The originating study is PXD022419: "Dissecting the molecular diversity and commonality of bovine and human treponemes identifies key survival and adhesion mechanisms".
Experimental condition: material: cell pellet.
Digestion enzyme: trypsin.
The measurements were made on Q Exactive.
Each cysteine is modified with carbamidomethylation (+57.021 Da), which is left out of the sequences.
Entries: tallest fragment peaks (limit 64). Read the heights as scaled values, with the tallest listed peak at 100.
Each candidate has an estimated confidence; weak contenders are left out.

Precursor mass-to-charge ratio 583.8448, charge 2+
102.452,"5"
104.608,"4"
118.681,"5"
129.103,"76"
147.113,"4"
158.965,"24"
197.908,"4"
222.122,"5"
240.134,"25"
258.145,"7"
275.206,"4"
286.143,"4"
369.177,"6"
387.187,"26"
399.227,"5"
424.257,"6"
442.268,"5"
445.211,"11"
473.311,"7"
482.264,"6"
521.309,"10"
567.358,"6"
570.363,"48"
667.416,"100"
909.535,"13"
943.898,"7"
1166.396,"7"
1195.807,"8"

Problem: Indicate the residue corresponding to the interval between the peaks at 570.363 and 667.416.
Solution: Between the peaks lies a gap of 97.053, matching proline (P), for which the residue mass is 97.053.

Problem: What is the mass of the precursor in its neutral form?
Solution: 1165.675 Da [(m/z − 1.00728) × 2].

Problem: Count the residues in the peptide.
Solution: Length: 10 residues.

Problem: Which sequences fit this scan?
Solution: EKELPPPTKK (0.99)

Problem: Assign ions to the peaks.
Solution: y6 at 667.416; y1-H2O at 129.103; y5 at 570.363; b3 at 387.187; b2-H2O at 240.134; y8 at 909.535; int PPPTK at 521.309; b2 at 258.145; y4 at 473.311; b3-H2O at 369.177; b4-H2O at 482.264; int PPTK at 424.257; y2 at 275.206; y1 at 147.113

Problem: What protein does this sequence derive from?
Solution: Peptidyl-prolyl cis-trans isomerase (HMPREF9195_00806, A0AA87TFA8, Treponema medium), residues 47 to 56.

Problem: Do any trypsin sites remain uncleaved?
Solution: Cleavage did not occur after K2 and K9; the total is 2.

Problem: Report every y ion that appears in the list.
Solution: y1, y2, y4, y5, y6 and y8.

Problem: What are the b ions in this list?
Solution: b2 and b3.